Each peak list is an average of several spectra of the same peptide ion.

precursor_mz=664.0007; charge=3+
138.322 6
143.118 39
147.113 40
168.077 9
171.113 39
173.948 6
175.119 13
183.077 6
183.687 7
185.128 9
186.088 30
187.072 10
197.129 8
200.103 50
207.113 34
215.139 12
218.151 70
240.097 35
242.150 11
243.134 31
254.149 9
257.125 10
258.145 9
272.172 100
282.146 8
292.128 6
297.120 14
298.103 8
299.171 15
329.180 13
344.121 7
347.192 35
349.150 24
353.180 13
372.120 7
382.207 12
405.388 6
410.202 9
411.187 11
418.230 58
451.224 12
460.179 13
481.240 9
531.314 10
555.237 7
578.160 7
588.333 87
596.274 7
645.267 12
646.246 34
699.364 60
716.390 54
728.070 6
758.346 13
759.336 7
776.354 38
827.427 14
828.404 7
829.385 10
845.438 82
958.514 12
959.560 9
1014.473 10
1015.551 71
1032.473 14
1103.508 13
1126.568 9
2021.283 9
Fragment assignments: 143.118 [GL-CO internal] | 147.113 [y1+] | 168.077 [b2-H2O+] | 171.113 [GL internal] | 185.128 [LA internal] | 186.088 [b2+] | 187.072 [EG internal] | 200.103 [AQ internal] | 215.139 [LE-CO internal] | 218.151 [y2+] | 242.150 [GLA internal] | 243.134 [LE internal] | 257.125 [AQG internal] | 292.128 [YQ internal] | 299.171 [QGL internal] | 329.180 [y3-H2O+] | 347.192 [y3+] | 349.150 [b3+] | 418.230 [y4+] | 460.179 [b4-NH3+] | 531.314 [y5+] | 588.333 [y6+] | 645.267 [b6-H2O+] | 646.246 [b6-NH3+] | 699.364 [y7-NH3+] | 716.390 [y7+] | 758.346 [b7-H2O+] | 759.336 [b7-NH3+] | 776.354 [b7+] | 827.427 [y8-H2O+] | 828.404 [y8-NH3+] | 829.385 [b8-H2O+] | 845.438 [y8+] | 958.514 [y9+] | 1014.473 [b10-H2O+] | 1015.551 [y10+] | 1032.473 [b10+] | 1126.568 [y11-NH3+]
Peptide call: QGYQEGLAQGLEQGLAEAK
Probability correct: 0.99
Mods: none
Molecular formula: C85H136N24O31
Calculated monoisotopic mass: 1988.9803 Da
Matched intensity: 72%
Protein: Flagellar assembly protein FliH (fliH, P31068)
Location: 70-88
Order taken from the database: Q1-G2, Q4-L7, A8-Q9

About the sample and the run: Species sampled: Escherichia coli. Fragmentation method: HCD.